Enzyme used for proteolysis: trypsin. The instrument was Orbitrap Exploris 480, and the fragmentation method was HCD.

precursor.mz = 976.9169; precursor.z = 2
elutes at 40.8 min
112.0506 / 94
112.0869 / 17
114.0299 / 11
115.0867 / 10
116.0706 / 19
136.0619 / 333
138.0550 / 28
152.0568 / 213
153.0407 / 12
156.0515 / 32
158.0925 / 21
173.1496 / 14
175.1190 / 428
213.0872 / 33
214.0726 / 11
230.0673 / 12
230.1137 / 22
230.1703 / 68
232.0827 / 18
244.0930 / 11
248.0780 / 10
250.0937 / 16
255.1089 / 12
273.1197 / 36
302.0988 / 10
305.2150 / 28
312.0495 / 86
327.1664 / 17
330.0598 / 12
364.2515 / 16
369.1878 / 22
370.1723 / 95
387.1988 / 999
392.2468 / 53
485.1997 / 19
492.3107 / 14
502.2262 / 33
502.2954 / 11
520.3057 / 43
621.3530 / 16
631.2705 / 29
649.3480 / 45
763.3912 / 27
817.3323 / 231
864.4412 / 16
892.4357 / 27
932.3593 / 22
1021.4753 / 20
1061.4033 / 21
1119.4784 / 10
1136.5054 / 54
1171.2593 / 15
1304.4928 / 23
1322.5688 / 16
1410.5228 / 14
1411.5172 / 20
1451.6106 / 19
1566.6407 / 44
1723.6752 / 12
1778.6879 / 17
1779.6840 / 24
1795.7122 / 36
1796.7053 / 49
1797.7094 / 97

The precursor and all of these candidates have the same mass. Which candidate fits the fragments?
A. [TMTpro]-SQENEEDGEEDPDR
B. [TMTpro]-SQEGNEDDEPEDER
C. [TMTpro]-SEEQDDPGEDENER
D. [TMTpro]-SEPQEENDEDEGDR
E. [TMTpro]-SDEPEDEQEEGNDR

Final answer: A, [TMTpro]-SQENEEDGEEDPDR.

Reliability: firm
Peaks accounted for:
ion	m/z
y(3)	387.1988
y(1)	175.1190
y(7)	817.3323
y(3)-NH3	370.1723
b(7)	1136.5054
b(1)	392.2468
b(3)	649.3480
b(11)	1566.6407
b(2)	520.3057
y(2)-NH3	273.1197
y(4)	502.2262
internal-DP	213.0872
y(5)	631.2705
cleaved tag	305.2150
b(5)	892.4357
b(4)	763.3912
y(11)	1304.4928
y(8)	932.3593
y(3)-H2O	369.1878
y(1)-NH3	158.0925
y(9)	1061.4033
b(6)	1021.4753
y(4)-NH3	485.1997
b(10)	1451.6106
immonium R-NH3	112.0869
a(3)	621.3530
a(5)	864.4412
b(9)	1322.5688
a(1)	364.2515
a(2)	492.3107
internal-EN	244.0930
b(2)-H2O	502.2954
internal-EDG	302.0988
b(7)-NH3	1119.4784